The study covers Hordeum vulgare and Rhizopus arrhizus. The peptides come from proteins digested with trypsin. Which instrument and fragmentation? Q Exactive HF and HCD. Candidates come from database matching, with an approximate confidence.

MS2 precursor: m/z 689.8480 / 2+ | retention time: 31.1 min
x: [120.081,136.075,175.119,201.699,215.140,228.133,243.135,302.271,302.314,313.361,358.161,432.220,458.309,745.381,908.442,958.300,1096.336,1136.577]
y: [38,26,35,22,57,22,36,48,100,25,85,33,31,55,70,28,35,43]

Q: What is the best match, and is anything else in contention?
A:
#1 LEDIYVVDQER (almost certain)

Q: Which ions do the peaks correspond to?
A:
175.119: y1
432.220: y3
745.381: y6
908.442: y7
243.135: b2
358.161: b3
215.140: a2
136.075: Imm-Y

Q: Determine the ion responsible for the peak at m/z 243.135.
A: m/z 243.135: b2, the first 2 residues (LE), charge 1+.

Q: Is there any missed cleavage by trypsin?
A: Missed sites: 0.

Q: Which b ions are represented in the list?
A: b2 and b3.